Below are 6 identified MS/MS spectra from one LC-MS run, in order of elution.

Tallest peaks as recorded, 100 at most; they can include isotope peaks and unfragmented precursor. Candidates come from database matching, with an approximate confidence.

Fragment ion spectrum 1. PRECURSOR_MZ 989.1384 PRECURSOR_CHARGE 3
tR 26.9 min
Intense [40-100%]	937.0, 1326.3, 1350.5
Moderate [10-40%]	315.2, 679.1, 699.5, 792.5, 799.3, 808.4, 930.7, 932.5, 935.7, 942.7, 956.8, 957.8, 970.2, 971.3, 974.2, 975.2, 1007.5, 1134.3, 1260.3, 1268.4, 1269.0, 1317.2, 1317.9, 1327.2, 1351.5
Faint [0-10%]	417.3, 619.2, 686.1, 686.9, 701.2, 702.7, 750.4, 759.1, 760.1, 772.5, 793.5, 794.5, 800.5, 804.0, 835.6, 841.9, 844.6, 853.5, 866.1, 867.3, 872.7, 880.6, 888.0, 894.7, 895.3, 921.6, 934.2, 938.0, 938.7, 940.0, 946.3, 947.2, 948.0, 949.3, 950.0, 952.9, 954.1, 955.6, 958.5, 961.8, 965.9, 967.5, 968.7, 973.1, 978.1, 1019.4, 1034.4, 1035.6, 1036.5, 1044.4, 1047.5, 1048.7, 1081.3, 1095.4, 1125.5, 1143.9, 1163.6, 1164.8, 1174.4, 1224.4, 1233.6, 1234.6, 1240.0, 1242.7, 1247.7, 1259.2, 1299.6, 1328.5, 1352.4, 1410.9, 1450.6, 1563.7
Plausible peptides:
1. EYDRDISQGKPINVPNNYYPGDDPAK - fairly confident
PTMs: none; Calculated mass: 2964.3890 Da; Backbone bonds with an ion: 9 of 25
Interpreted peaks: 315.2 -> y3 +PAK; 699.5 -> y7; 1350.5 -> y12; 1563.7 -> y14 +NV; 679.1 -> b5; 792.5 -> b6 +I; 1007.5 -> b8 +SQ; 759.1 -> b13++; 808.4 -> b14++ +V; 1134.3 -> b19++; 1269.0 -> b22++ +PGD; 1326.3 -> b23++ +D; 942.7 -> y17-H2O++; 1047.5 -> b9-NH3; 1317.2 -> b23-H2O++; 793.5 -> b6 M+1; 1351.5 -> y12 M+1

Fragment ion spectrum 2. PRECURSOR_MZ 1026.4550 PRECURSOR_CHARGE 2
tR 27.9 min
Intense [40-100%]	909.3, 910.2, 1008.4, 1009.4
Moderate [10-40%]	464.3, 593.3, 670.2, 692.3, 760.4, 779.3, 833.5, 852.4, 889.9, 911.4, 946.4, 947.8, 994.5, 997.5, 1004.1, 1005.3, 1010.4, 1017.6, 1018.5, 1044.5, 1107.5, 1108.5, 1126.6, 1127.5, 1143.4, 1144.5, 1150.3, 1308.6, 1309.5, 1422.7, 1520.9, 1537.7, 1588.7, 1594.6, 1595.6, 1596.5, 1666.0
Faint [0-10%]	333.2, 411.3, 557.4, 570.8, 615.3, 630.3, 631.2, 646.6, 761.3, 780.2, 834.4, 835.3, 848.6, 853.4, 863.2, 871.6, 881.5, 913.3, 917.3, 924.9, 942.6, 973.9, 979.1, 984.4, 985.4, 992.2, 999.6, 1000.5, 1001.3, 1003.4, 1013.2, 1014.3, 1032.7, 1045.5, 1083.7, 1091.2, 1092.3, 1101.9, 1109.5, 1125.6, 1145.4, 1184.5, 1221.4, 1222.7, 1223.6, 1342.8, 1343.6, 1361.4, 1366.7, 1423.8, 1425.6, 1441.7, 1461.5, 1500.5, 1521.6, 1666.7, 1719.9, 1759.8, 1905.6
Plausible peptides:
1. TGDIAGDNSNVVGC(cam)VEMGEK - confident
PTMs: carbamidomethylation on C14; Calculated mass: 2050.8936 Da; Backbone bonds with an ion: 15 of 19
Interpreted peaks: 333.2 -> y3 +GEK; 464.3 -> y4 +M; 593.3 -> y5 +E; 692.3 -> y6 +V; 852.4 -> y7 +C(cam); 909.3 -> y8 +G; 1008.4 -> y9 +V; 1107.5 -> y10 +V; 1308.6 -> y12 +SN; 1422.7 -> y13 +N; 1537.7 -> y14 +D; 1594.6 -> y15 +G; 833.5 -> y16++ +A; 889.9 -> y17++ +I; 947.8 -> y18++ +D; 630.3 -> b7; 1044.5 -> b11; 1143.4 -> b12 +V; 1588.7 -> b16; 760.4 -> y14-H2O++; 1125.6 -> b12-H2O; 1126.6 -> b12-NH3; 1441.7 -> b15-H2O; 1759.8 -> b18-NH3; 1017.6 -> parent-H2O++; 853.4 -> y7 M+1; 910.2 -> y8 M+1; 1009.4 -> y9 M+1; 1045.5 -> b11 M+1; 1127.5 -> b12-NH3 M+1; 1144.5 -> b12 M+1; 1309.5 -> y12 M+1; 1423.8 -> y13 M+1

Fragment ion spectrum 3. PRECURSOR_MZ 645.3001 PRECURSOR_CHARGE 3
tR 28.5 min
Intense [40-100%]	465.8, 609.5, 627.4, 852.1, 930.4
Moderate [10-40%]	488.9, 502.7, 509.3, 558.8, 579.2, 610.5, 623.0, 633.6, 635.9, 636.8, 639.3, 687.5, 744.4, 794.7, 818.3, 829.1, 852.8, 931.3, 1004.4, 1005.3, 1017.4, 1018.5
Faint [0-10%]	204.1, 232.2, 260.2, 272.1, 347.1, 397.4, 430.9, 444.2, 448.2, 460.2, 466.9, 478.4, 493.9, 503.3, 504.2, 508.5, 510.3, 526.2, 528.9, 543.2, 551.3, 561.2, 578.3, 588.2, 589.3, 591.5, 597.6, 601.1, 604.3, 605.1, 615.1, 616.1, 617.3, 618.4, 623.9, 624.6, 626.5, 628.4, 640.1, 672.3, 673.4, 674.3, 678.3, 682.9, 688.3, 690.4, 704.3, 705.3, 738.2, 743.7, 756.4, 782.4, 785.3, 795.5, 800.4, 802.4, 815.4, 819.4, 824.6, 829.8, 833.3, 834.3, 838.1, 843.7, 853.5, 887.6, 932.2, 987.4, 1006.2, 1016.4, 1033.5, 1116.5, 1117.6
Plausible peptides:
1. C(cam)ADTLEKWPEDEAELK - confident
PTMs: carbamidomethylation on C1; Calculated mass: 1932.8775 Da; Backbone bonds with an ion: 12 of 15
Interpreted peaks: 260.2 -> y2 +LK; 460.2 -> y4 +AE; 704.3 -> y6 +DE; 833.3 -> y7 +E; 930.4 -> y8 +P; 465.8 -> y8++; 1116.5 -> y9 +W; 558.8 -> y9++; 623.0 -> y10++ +K; 687.5 -> y11++ +E; 743.7 -> y12++ +L; 794.7 -> y13++ +T; 852.1 -> y14++ +D; 887.6 -> y15++ +A; 232.2 -> b2 +C(cam)A; 347.1 -> b3 +D; 448.2 -> b4 +T; 561.2 -> b5 +L; 690.4 -> b6 +E; 818.3 -> b7 +K; 1004.4 -> b8 +W; 502.7 -> b8++; 838.1 -> b14++; 672.3 -> b6-H2O; 800.4 -> b7-H2O; 204.1 -> a2; 639.3 -> parent-H2O+++; 705.3 -> y6 M+1; 819.4 -> b7 M+1; 834.3 -> y7 M+1; 931.3 -> y8 M+1; 1005.3 -> b8 M+1; 1117.6 -> y9 M+1

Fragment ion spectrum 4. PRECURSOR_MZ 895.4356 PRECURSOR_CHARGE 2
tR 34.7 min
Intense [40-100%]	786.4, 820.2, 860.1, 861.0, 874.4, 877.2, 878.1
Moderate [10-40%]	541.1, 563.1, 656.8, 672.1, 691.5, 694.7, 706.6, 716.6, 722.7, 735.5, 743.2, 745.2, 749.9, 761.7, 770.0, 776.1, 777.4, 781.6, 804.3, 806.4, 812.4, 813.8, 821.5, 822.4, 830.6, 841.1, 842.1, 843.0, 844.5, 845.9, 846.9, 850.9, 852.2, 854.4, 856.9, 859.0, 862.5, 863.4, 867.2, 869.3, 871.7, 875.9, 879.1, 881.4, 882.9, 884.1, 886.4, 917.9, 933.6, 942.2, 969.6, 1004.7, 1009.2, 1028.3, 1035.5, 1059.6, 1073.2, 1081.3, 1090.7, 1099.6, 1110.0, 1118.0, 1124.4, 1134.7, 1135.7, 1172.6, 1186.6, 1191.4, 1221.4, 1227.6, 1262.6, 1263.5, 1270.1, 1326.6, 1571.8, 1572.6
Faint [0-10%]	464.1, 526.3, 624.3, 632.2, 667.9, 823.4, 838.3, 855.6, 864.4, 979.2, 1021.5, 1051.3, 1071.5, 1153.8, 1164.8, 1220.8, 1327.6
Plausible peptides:
1. M(ox)APVLEEALEQVDSSR - confident
PTMs: oxidation on M1; Calculated mass: 1788.8564 Da; Backbone bonds with an ion: 8 of 15
Interpreted peaks: 464.1 -> y4; 820.2 -> y7 +EQV; 933.6 -> y8 +L; 1262.6 -> y11 +EEA; 1571.8 -> y14 +PVL; 786.4 -> b7; 1099.6 -> b10 +ALE; 1227.6 -> b11 +Q; 1326.6 -> b12 +V; 886.4 -> parent-H2O++; 1263.5 -> y11 M+1; 1327.6 -> b12 M+1; 1572.6 -> y14 M+1

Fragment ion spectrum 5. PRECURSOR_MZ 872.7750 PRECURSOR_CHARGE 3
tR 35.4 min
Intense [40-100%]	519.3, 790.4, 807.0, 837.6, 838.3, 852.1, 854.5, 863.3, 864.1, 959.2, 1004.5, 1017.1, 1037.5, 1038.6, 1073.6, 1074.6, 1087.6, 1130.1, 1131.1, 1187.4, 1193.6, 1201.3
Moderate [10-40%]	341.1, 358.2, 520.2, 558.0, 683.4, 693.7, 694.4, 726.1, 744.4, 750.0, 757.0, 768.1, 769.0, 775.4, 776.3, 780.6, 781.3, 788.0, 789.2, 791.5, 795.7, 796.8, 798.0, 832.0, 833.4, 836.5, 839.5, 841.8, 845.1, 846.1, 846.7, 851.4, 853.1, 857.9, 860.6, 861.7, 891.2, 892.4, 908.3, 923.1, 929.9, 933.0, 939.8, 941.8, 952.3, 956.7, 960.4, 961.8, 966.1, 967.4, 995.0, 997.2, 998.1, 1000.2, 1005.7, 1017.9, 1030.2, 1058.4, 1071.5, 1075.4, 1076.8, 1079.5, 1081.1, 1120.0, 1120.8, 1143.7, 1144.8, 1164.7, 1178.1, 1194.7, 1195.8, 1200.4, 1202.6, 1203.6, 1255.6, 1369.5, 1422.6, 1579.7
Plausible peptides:
1. VIFMDEGVIC(cam)EQGTPQEVILNPK - fairly confident
PTMs: carbamidomethylation on C10; Calculated mass: 2615.2975 Da; Backbone bonds with an ion: 10 of 22
Interpreted peaks: 358.2 -> y3 +NPK; 683.4 -> y6 +VIL; 1037.5 -> y9 +PQE; 519.3 -> y9++; 807.0 -> y14++; 863.3 -> y15++ +I; 941.8 -> y17++ +GV; 1202.6 -> y21++; 891.2 -> b8; 1004.5 -> b9 +I; 1579.7 -> b14; 790.4 -> b14++; 967.4 -> b17++ +PQE; 1017.1 -> b18++ +V; 1073.6 -> b19++ +I; 1130.1 -> b20++ +L; 1187.4 -> b21++ +N; 341.1 -> y3-NH3; 1178.1 -> b21-H2O++; 1005.7 -> b9 M+1; 1038.6 -> y9 M+1

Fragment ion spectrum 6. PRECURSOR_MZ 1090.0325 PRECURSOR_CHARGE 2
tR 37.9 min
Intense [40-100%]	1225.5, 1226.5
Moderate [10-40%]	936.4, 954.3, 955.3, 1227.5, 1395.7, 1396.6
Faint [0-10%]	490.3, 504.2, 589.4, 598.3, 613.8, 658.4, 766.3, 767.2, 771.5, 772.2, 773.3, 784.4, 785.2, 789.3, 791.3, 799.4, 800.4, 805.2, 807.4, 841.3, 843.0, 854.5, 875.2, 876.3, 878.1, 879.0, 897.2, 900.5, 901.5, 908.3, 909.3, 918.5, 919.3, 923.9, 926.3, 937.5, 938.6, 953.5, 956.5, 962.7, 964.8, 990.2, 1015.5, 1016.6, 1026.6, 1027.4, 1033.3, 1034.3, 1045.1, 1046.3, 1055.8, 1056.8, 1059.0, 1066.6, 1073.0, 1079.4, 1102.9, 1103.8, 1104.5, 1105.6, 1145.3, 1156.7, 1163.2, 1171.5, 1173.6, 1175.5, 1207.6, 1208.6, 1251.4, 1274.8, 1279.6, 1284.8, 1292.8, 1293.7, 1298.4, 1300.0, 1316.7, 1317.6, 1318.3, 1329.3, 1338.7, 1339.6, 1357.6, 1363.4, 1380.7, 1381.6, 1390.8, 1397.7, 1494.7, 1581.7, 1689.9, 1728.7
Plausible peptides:
1. DGYDFSVGIPIDTPIVDAER - confident
PTMs: none; Calculated mass: 2178.0481 Da; Backbone bonds with an ion: 6 of 19
Interpreted peaks: 799.4 -> y7; 900.5 -> y8 +T; 1015.5 -> y9 +D; 1225.5 -> y11 +PI; 1338.7 -> y12 +I; 1395.7 -> y13 +G; 841.3 -> b8; 954.3 -> b9 +I; 1380.7 -> b13; 1208.6 -> y11-NH3; 766.3 -> b7-H2O; 936.4 -> b9-H2O; 926.3 -> a9; 767.2 -> b7-H2O M+1; 800.4 -> y7 M+1; 901.5 -> y8 M+1; 937.5 -> b9-H2O M+1; 955.3 -> b9 M+1; 1016.6 -> y9 M+1; 1226.5 -> y11 M+1; 1339.6 -> y12 M+1; 1381.6 -> b13 M+1; 1396.6 -> y13 M+1

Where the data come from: Sample origin: Eubacterium limosum. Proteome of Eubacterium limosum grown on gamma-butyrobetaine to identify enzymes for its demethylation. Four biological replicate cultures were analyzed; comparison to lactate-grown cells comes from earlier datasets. Cells lysed (RIPA, urea/thiourea), TCA precipitated, reduced, alkylated, trypsin digested; online 2D LC (high-pH C18 in 8 fractions, then low-pH C18) on Orbitrap Fusion, data-dependent MS/MS. Conditions of this sample: strain: ATCC 8486; genome: CP019962.1; material: cells; treatment: gamma-butyrobetaine as growth substrate; dose: 50 mM; medium: defined anaerobic low salt medium. Proteins were digested with trypsin. For these measurements the instrument was Orbitrap Fusion. Fragment m/z values are accurate only to about 0.5.